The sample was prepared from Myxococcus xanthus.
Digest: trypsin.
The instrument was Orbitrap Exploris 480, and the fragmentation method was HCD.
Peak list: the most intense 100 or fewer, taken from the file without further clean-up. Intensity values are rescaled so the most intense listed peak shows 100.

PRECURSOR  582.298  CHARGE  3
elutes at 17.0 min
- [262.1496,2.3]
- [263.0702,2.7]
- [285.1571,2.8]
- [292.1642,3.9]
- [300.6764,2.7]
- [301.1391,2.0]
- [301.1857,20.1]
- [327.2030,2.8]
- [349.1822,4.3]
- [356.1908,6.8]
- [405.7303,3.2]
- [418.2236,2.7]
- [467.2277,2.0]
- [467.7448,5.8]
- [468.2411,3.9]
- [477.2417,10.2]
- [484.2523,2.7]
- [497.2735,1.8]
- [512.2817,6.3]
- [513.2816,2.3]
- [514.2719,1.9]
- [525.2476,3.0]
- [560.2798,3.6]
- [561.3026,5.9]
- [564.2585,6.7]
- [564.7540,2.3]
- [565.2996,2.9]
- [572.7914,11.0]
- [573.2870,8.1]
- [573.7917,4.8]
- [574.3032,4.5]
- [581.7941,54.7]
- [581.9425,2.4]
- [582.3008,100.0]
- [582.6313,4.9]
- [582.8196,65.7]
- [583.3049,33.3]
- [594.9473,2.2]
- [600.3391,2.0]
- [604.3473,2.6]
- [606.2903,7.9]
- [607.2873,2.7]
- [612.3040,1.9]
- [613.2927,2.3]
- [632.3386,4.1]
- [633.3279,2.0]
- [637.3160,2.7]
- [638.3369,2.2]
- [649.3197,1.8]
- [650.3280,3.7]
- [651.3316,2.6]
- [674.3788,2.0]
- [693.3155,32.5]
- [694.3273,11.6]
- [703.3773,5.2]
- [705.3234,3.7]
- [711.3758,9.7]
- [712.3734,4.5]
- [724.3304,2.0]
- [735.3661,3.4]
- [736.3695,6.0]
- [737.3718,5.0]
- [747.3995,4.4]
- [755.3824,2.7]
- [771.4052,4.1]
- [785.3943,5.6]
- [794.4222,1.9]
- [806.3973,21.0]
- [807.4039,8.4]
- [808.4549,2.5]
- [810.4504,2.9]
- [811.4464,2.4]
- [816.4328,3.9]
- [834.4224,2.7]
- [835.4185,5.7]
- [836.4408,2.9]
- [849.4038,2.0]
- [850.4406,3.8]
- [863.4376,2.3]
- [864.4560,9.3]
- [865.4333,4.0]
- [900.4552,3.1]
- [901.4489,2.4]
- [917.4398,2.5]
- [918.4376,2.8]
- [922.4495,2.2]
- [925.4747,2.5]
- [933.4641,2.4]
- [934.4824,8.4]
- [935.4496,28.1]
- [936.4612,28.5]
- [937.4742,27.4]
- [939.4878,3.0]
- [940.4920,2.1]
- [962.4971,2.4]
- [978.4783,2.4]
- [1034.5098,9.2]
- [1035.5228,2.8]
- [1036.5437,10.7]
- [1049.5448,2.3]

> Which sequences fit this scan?
- VQVGQAQVELSEQSSR, probability 0.99

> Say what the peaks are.
582.3008 p^3, 693.3155 y6, 936.4612 y8 iso1, 935.4496 y8, 806.3973 y7, 572.7914 y10-H2O^2, 477.2417 y4, 711.3758 b7, 1034.5098 y9, 807.4039 y7 iso1, 606.2903 y5, 356.1908 internal VGQA, 512.2817 b5, 582.6313 p^3 iso1, 712.3734 b7 iso1, 349.1822 y3, 939.4878 b9, 565.2996 b6-H2O, 810.4504 b8, 918.4376 y8-H2O iso1, 285.1571 internal QVG, 327.2030 b3, 917.4398 y8-H2O, 811.4464 b8 iso1, 513.2816 b5 iso1, 262.1496 y2, 922.4495 b9-NH3, 940.4920 b9 iso1
Likely co-fragmented peptide: KVSFAAPYPGK [z=2] - 301.1857 y3, 561.3026 y5, 604.3473 b6, 632.3386 y6, 703.3773 y7, 850.4406 y8, 864.4560 b8, 937.4742 y9, 1036.5437 y10